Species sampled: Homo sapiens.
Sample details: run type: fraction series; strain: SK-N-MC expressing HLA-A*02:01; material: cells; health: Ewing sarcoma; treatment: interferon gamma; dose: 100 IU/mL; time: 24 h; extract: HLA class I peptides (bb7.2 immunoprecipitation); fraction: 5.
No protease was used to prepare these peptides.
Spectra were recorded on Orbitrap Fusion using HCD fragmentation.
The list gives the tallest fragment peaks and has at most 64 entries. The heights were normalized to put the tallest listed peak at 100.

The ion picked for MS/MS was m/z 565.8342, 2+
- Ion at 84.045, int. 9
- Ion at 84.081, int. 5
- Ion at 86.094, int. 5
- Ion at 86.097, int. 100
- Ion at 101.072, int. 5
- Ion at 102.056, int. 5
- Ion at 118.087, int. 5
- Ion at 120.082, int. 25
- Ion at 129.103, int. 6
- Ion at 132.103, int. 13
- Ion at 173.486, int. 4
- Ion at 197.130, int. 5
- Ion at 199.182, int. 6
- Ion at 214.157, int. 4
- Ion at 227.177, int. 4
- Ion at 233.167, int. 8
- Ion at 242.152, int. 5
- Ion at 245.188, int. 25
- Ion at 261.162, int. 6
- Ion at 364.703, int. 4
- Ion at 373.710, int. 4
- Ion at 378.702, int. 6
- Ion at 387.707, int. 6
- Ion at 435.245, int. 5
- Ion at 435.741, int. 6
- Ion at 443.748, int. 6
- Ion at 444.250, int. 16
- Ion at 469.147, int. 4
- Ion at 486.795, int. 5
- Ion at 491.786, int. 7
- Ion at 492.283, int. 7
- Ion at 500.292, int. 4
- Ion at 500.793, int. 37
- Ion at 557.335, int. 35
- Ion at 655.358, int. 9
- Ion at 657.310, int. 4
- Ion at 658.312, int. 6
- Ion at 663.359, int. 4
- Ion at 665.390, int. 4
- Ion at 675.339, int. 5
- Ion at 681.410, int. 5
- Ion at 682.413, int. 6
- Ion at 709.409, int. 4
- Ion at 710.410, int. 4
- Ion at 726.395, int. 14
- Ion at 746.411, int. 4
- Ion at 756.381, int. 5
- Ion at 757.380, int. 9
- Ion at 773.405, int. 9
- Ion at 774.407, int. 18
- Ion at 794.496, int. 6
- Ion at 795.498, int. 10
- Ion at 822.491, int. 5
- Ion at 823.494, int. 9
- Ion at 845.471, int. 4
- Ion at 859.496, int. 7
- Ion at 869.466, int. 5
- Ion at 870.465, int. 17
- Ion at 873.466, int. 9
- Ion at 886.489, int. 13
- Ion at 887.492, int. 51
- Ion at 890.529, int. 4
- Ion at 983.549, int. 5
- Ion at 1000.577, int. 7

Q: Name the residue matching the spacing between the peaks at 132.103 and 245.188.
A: They sit 113.085 apart, and that matches leucine or isoleucine (L/I) (residue mass 113.084).

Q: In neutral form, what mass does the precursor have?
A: The expression (m/z − 1.00728) × 2 evaluates to 1129.654 Da.

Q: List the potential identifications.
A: QLM(ox)REVLLL
Confidence: 0.95
Could also be: none in contention

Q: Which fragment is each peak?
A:
- 132.10: y1
- 245.19: y2
- 242.15: b2
- 773.41: b6
- 886.49: b7
- 443.75: b7++
- 500.29: b8++
- 227.18: y2-H2O
- 657.31: b5-NH3
- 709.41: b6-CH4SO
- 756.38: b6-NH3
- 822.49: b7-CH4SO
- 869.47: b7-NH3
- 101.07: a1
- 214.16: a2
- 84.05: immonium E-H2O
- 86.10: immonium L/I
- 102.06: immonium E

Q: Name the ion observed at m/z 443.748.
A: Ion b7++ is the peak at m/z 443.748: the first 7 residues (QLMREVL), charge 2+.

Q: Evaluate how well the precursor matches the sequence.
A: We calculate m/z 565.8337, so the error is +0.8 ppm.

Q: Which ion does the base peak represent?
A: m/z 86.097 is labelled immonium L/I, which refers to the immonium ion of leucine or isoleucine.